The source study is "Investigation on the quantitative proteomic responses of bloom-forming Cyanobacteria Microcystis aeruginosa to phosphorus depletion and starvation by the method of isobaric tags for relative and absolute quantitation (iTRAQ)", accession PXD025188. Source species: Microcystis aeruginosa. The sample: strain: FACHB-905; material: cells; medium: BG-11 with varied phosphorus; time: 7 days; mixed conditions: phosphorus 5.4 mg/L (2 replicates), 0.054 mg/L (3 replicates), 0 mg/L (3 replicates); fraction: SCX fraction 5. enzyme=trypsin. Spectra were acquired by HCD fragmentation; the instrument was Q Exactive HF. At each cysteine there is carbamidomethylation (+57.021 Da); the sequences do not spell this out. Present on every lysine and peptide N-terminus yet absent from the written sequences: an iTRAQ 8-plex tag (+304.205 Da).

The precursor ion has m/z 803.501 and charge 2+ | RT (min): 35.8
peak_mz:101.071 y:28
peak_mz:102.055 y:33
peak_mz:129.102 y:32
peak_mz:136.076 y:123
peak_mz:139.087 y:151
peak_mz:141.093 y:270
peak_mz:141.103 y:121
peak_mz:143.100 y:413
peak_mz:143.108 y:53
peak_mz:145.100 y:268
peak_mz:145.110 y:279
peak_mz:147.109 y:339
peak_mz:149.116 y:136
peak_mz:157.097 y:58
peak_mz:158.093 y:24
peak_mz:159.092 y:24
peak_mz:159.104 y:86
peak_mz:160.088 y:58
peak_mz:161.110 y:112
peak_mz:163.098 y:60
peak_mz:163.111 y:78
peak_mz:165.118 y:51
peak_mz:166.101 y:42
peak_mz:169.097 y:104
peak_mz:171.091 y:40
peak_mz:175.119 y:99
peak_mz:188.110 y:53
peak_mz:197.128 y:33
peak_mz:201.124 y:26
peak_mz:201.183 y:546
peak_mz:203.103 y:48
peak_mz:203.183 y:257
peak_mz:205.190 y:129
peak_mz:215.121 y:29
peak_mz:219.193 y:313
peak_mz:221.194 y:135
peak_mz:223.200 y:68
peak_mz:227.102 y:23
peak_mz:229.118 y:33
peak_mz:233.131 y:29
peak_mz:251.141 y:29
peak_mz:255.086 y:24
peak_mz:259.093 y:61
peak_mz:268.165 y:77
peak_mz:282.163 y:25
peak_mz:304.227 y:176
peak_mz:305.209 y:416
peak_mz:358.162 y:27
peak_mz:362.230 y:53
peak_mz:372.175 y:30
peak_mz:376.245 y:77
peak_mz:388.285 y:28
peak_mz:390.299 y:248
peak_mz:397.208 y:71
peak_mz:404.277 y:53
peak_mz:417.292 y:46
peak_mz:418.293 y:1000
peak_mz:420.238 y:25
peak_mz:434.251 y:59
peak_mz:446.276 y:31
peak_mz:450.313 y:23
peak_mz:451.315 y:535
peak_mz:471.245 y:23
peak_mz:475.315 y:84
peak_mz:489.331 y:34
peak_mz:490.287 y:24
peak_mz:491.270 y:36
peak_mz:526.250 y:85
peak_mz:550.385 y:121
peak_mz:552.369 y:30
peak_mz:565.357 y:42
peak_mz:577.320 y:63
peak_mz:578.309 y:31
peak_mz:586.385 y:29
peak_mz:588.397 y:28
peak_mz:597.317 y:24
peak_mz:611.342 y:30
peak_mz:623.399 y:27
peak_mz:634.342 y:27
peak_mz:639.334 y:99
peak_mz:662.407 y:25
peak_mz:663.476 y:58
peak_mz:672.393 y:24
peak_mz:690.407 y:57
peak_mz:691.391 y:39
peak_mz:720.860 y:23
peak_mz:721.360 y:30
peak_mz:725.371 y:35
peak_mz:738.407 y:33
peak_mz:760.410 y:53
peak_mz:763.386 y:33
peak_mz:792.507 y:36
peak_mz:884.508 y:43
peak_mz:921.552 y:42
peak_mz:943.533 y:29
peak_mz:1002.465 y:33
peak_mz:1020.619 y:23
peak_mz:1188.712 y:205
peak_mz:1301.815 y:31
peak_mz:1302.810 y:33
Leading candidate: IPAVQ[+0.9840]ELVK 99%
Modifications: deamidation on Q5
Intensity explained: 33%
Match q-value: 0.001
Protein: Chaperone protein DnaK (dnaK, B0JTZ6)
Position in protein: 341-349
Observed mass: 1604.987 Da
Order not fixed by the main ion series: P2-A3
Peak annotations: 418.293 b1, 451.315 y1, 305.209 tag ion, 390.299 a1, 1188.712 y8, 550.385 y2, 639.334 internal-PAVQ[+0.9840]EL, 526.250 internal-PAVQ[+0.9840]E, 268.165 internal-PAV, 397.208 internal-PAVQ[+0.9840], 663.476 y3, 921.552 y5, 792.507 y4, 102.055 immonium E, 372.175 internal-Q[+0.9840]EL, 943.533 b6, 586.385 b3, 358.162 internal-VQ[+0.9840]E, 471.245 internal-VQ[+0.9840]EL, 1020.619 y6